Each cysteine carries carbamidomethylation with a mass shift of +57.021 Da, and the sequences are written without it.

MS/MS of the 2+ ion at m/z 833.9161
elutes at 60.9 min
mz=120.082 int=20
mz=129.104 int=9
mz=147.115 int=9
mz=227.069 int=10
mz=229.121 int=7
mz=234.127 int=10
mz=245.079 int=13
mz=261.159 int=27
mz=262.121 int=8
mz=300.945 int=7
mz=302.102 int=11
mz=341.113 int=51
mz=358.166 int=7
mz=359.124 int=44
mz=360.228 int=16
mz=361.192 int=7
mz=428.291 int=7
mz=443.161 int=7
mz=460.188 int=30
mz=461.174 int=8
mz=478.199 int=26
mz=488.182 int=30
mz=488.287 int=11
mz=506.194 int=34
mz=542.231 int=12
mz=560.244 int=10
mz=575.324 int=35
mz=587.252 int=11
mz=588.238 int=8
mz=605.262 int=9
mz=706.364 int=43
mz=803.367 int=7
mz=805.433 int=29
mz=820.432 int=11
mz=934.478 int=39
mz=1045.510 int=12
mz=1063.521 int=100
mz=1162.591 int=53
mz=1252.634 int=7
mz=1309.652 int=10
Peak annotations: nothing assigned
Candidate: unassigned
Neutral mass: 1665.818 Da

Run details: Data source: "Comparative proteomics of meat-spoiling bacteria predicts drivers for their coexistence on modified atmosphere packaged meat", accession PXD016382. Sample details: material: bacterial cells; medium: meat simulation medium; time: exponential growth phase. Peptides were generated by digestion with trypsin. The mass spectrometer used was Q Exactive HF-X, with HCD as the fragmentation method.